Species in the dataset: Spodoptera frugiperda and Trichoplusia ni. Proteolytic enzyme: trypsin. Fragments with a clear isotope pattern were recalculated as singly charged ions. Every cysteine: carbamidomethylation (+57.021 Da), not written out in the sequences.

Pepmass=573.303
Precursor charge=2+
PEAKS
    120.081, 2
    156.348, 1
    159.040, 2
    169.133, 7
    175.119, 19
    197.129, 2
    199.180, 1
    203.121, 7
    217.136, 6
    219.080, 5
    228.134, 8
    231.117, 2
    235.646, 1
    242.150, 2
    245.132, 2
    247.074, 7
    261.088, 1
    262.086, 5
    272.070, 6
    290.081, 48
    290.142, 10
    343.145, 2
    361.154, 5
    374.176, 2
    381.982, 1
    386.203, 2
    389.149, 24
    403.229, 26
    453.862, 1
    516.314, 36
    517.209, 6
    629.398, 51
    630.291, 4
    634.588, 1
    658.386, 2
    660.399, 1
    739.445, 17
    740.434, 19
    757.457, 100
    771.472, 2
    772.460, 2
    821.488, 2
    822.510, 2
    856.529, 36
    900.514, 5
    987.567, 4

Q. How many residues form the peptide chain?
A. 9 amino acid residues.

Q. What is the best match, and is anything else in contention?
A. QQMEIIVER (highly likely, 90%)

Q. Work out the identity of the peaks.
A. 175.119 y1; 374.176 int MEI; 386.203 y3-NH3; 389.149 int QME; 403.229 y3; 516.314 y4; 517.209 b4; 629.398 y5; 630.291 b5; 740.434 y6-H2O

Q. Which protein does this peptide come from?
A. Klaroid protein (LOC118264038, A0A9R0EGD7, Spodoptera frugiperda), residues 563 to 571; the same sequence is also encoded elsewhere (other genes: 1).